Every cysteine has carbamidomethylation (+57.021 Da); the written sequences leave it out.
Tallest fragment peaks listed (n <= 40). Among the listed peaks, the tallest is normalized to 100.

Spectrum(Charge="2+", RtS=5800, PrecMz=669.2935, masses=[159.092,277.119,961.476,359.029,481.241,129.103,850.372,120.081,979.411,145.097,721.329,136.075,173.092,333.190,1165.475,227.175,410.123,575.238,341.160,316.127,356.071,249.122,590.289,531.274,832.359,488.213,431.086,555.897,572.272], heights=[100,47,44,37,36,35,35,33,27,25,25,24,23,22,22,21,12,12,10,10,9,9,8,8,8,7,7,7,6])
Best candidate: ATWEEMEQWK
Probability correct: 99%
Competing matches: n/a
Molecular formula: C60H84N14O19S; Calculated monoisotopic mass: 1336.5758 Da; Mass error: -2.5 ppm; Explained intensity: 50%; Backbone bonds with an ion: 6 of 9; Protein's organism: Caenorhabditis elegans; Neutral mass: 1336.572 Da; Stretches of unproven order: A1-T2, E7-Q8, W9-K10
Identified fragments:
| m/z | ion |
|---|---|
| 159.09 | imm(W) |
| 129.10 | y1-H2O+ |
| 850.37 | y6+ |
| 979.41 | y7+ |
| 145.10 | a2+ |
| 721.33 | y5+ |
| 173.09 | b2+ |
| 333.19 | y2+ |
| 341.16 | b3-H2O+ |
| 316.13 | internal-WE |
| 590.29 | y4+ |
| 832.36 | y6-H2O+ |
| 488.21 | b4+ |

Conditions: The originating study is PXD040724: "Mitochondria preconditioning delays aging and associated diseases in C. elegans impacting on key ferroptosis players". The sample was sourced from Caenorhabditis elegans. The study asks whether mild iron depletion, through frataxin silencing or the iron chelator bipyridine, protects C. elegans against hypoxia-, age- and proteotoxicity-induced neuromuscular decline, possibly by counteracting ferroptosis. Proteomics of worm lysates was used to examine the mechanism. Sample details: material: whole worms; extract: tryptic digest of worm lysate. The protein sample was treated with trypsin for digestion. Measurements were performed with Q Exactive as the instrument.